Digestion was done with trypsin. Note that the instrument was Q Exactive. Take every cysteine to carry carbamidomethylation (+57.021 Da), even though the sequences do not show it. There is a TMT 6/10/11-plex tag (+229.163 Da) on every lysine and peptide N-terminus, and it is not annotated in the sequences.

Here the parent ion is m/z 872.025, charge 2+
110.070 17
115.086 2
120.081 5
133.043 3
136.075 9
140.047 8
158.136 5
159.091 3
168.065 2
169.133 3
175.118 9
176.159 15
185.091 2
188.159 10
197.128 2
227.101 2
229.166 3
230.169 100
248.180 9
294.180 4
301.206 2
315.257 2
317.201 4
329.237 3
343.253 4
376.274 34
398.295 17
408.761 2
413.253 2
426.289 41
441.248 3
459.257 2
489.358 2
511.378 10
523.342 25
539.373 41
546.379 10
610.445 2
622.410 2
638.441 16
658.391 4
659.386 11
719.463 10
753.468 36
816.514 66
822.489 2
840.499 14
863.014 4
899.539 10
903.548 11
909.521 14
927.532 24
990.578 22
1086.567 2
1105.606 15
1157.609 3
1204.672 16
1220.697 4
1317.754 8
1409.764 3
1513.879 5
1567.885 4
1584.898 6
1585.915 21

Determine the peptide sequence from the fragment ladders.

Precursor neutral mass is 1742.035 Da (m/z 872.025, charge state 2+).

For the y series, read from the C-terminus and start from water plus a proton (19.018):
y1 376.274: +357.256 = K(+229.16)
y2 523.342: +147.068 = F
y3 622.410: +99.068 = V
y4 719.463: +97.053 = P
y5 816.514: +97.051 = P
y6 903.548: +87.034 = S
y7 990.578: +87.030 = S
y8 1105.606: +115.028 = D
y9 1204.672: +99.066 = V
y10 1317.754: +113.082 = L/I
Step from the last y ion to MH+: 425.29 = perhaps P + V, after taking off the terminal +229.16 (order unknown)

Start at 1.007 (a proton) and follow the b series from the N-terminus:
b2 426.289: +425.282 = perhaps P + V, after taking off the terminal +229.16 (order unknown)
b3 539.373: +113.084 = L/I
b4 638.441: +99.068 = V
b5 753.468: +115.027 = D
b6 840.499: +87.031 = S
b7 927.532: +87.033 = S
b 1220.697: +293.165 = perhaps H + R (order unknown)
Delta mass, final b ion to full peptide (MH+ minus water): 504.34 = perhaps F + K(+229.16) (order unknown)

These singly charged ions give only part of the sequence: [gap 425.282]LVDSSPPVFK. Leu and Ile weigh the same, so both are written L.

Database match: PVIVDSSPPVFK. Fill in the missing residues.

(+229.16)-PV accounts for the 425.282 gap (calc. 425.284).
Its calculated mass is 1742.038 Da, and the precursor gives 1742.035.

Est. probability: 99%
Ions assigned: imm. F (120.081); int(PV-CO) (169.133); int(SP) (185.091); int(PV) (197.128); whole tag (230.169); int(PPV) (294.180); y1 (376.274); a2 (398.295); b2 (426.289); int(PPVF) (441.248); a3 (511.378); y2 (523.342); b3 (539.373); a4 (610.445); y3 (622.410); b4 (638.441); y10^2+ (659.386); y4 (719.463); b5 (753.468); y5 (816.514); b6-H2O (822.489); b6 (840.499); parent-H2O^2+ (863.014); a7 (899.539); y6 (903.548); b7-H2O (909.521); b7 (927.532); y7 (990.578); y8 (1105.606); y9 (1204.672); b10 (1220.697); y10 (1317.754)